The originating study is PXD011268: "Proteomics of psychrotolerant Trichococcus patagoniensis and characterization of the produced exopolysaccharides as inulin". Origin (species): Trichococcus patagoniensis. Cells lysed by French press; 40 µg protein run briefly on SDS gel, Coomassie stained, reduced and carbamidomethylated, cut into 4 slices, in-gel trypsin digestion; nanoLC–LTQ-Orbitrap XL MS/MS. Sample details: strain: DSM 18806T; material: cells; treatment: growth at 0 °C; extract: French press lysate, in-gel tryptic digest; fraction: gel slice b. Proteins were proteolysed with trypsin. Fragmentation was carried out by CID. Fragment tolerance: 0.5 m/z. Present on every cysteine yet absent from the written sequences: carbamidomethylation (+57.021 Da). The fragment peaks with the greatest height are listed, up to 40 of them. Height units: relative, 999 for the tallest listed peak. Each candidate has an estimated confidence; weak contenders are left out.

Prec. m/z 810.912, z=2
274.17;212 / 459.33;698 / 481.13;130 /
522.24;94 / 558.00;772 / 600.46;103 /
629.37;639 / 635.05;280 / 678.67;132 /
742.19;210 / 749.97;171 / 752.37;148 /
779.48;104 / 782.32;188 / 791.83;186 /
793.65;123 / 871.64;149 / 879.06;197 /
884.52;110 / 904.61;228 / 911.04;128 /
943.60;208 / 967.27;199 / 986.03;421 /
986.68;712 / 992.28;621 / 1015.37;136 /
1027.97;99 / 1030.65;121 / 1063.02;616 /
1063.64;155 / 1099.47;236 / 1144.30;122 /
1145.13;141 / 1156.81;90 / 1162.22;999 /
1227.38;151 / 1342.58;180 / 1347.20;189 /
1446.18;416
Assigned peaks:
274.17,y2
459.33,y4
558.00,y5
629.37,y6
742.19,y7
986.68,y9
1099.47,y10
1227.38,y11
1342.58,y12
635.05,b5
749.97,b6
879.06,b7
992.28,b8
1063.02,b9
1162.22,b10
1347.20,b12
1144.30,b10-H2O
First choice: MFDQIDELAVNAVR
Est. probability: 99%
PTMs: none; Backbone bonds with an ion: 10 of 13; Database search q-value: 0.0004; Protein: Transketolase (C8U37_12017, A0A2T5ID67); Location: 1-14; Protein's organism: Trichococcus patagoniensis; Neutral mass: 1619.809 Da; Order taken from the database: M1-F2, N11-A12, V13-R14